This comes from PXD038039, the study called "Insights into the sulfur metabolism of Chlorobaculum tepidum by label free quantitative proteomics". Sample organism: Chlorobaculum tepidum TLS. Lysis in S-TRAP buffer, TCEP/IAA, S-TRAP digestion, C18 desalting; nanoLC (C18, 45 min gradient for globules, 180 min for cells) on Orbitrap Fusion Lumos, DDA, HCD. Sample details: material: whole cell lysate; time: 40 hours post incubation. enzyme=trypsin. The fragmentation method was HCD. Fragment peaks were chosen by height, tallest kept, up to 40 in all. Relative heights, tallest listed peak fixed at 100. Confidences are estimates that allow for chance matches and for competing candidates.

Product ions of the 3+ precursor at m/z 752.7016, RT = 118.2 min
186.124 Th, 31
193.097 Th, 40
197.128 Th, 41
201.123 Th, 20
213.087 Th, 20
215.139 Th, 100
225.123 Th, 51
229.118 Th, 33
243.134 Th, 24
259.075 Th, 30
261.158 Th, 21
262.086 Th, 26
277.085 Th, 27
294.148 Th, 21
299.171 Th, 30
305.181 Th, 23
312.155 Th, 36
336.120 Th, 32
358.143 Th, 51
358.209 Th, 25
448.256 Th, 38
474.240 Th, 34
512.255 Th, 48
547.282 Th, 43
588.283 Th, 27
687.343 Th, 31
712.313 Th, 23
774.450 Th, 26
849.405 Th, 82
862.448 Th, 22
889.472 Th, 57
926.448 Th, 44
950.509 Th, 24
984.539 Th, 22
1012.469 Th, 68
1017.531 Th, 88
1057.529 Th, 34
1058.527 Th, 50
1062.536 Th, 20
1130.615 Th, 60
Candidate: NVNM(ox)LVLDTEVYSNTGGQASK
Probability correct: 0.90
Lower-ranked matches: none
Precursor mass error: +4.0 ppm; Explained intensity: 22%; Bonds covered: 6 of 20; Residues whose order the peaks leave open: N1-L5, L7-V11, S13-T15, G16-Q18, A19-K21
Fragment assignments:
y9: 849.405
y10: 1012.469
y6: 547.282
int(VNM(ox)L): 474.240
b6: 687.343
a2: 186.124
b5: 588.283
y3: 305.181